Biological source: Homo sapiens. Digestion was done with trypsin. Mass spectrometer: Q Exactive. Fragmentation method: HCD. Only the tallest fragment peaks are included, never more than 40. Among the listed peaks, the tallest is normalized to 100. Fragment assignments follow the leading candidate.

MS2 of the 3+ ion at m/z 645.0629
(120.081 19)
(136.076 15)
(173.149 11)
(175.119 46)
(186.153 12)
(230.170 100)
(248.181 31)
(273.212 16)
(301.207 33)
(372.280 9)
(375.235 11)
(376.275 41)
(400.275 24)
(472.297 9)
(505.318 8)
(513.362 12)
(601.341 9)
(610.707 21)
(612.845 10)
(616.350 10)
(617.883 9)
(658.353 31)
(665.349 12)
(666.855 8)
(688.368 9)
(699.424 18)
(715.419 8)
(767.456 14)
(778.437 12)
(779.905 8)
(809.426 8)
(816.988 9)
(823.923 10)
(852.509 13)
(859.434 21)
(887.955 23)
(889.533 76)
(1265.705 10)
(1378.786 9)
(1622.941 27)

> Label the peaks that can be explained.
376.28 -> y1; 505.32 -> y2; 665.35 -> y3; 778.44 -> y4; 617.88 -> y6²⁺; 767.46 -> y9²⁺; 816.99 -> y10²⁺; 301.21 -> b1; 400.28 -> b2; 513.36 -> b3; 699.42 -> b5; 273.21 -> a1; 372.28 -> a2; 230.17 -> intact tag

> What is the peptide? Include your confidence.
  [+229.1629]-AVLGEVK[+229.1629]LC[+57.0215]EK[+229.1629], probability 99%

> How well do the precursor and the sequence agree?
Compared with the calculated m/z (645.0635), the error amounts to -0.9 ppm.

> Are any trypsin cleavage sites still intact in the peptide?
Total missed: 1 (after K7).

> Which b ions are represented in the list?
b1, b2, b3 and b5.